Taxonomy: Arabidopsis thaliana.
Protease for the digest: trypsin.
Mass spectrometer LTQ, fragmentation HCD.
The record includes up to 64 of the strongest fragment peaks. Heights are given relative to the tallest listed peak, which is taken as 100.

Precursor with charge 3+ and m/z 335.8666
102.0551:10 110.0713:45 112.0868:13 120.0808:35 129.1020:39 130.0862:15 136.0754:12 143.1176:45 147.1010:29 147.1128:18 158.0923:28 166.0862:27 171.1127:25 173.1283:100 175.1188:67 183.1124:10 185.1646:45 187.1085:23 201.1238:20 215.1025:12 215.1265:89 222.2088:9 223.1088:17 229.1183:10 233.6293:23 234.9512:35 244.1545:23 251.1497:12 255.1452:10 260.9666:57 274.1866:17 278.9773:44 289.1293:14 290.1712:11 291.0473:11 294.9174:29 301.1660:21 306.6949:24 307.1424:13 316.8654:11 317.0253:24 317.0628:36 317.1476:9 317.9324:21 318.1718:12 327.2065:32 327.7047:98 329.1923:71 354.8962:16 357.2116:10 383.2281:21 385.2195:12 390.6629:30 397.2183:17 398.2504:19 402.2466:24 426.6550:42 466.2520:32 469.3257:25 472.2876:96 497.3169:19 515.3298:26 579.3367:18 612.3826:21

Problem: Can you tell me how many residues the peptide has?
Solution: A total of 9 residues.

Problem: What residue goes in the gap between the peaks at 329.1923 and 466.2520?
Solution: The spacing comes out at 137.0597. That corresponds to histidine (H), residue mass 137.0589.

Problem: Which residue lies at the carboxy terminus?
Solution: R (arginine).

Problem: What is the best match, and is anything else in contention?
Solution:
* VIDVLHPGR (almost certain, 99%)

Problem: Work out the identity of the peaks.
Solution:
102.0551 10 none
110.0713 45 immonium H
112.0868 13 immonium R-NH3
120.0808 35 none
129.1020 39 none
130.0862 15 none
136.0754 12 none
143.1176 45 none
147.1010 29 none
147.1128 18 none
158.0923 28 y1-NH3
166.0862 27 none
171.1127 25 none
173.1283 100 none
175.1188 67 y1
183.1124 10 none
185.1646 45 a2
187.1085 23 none
201.1238 20 none
215.1025 12 none
215.1265 89 none
222.2088 9 none
223.1088 17 none
229.1183 10 none
233.6293 23 y4++
234.9512 35 none
244.1545 23 none
251.1497 12 none
255.1452 10 none
260.9666 57 none
274.1866 17 none
278.9773 44 none
289.1293 14 none
290.1712 11 y5++
291.0473 11 none
294.9174 29 none
301.1660 21 none
306.6949 24 none
307.1424 13 none
316.8654 11 none
317.0253 24 none
317.0628 36 none
317.1476 9 none
317.9324 21 none
318.1718 12 none
327.2065 32 none
327.7047 98 none
329.1923 71 y3
354.8962 16 none
357.2116 10 none
383.2281 21 none
385.2195 12 none
390.6629 30 none
397.2183 17 y7++
398.2504 19 none
402.2466 24 none
426.6550 42 none
466.2520 32 y4
469.3257 25 none
472.2876 96 none
497.3169 19 none
515.3298 26 none
579.3367 18 y5
612.3826 21 none

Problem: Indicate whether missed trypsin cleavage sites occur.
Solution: No missed cleavages.